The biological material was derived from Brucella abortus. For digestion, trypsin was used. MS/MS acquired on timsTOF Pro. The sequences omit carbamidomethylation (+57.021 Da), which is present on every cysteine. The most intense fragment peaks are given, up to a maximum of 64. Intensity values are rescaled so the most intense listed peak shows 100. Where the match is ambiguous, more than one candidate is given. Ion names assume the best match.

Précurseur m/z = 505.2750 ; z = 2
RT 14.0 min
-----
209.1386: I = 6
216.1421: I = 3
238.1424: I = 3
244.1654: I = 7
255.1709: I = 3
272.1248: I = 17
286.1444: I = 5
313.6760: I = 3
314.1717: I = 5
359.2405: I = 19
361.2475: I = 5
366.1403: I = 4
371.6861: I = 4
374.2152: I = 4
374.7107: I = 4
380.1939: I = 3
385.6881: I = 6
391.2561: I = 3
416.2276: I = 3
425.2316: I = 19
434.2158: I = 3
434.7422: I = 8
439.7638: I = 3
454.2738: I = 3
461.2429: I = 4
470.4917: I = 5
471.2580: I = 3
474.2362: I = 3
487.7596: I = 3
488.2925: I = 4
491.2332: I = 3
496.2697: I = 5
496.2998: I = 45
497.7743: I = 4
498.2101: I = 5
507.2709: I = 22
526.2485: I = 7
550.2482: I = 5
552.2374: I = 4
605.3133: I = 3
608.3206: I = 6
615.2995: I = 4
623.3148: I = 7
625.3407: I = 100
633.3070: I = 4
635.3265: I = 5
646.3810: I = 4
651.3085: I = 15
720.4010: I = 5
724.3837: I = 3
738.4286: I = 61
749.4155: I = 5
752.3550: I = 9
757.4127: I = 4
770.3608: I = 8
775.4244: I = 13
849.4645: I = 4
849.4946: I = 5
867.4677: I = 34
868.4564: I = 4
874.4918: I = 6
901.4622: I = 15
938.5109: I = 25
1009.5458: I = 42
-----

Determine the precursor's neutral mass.
Taking the proton mass 1.00728 off the m/z and then multiplying by 2 gives 1008.535 Da.

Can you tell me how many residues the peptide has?
Residue count: 9.

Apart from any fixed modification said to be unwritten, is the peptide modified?
None to report.

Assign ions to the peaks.
ion	m/z
y3 +AIR	359.2405
y4 +H	496.2998
y5 +E	625.3407
y6 +I	738.4286
y7 +E	867.4677
y8 +A	938.5109
b3 +AAE	272.1248
b6 +IEH	651.3085
y5-NH3	608.3206
y7-H2O	849.4645
y7-H2O++	425.2316
y8-NH3++	461.2429
b6-H2O	633.3070
a6	623.3148
parent-H2O++	496.2697
parent	1009.5458
int AEI	314.1717
int IEH	380.1939

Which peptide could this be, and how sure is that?
AAEIEHAIR, probability 99%

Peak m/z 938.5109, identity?
mz=938.5109; ion=y8; description=the last 8 residues (AEIEHAIR), charge 1+

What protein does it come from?
Type I restriction enzyme endonuclease subunit (hsdR, Q578W6), residues 833 to 841.

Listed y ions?
y3, y4, y5, y6, y7 and y8.

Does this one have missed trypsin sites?
None.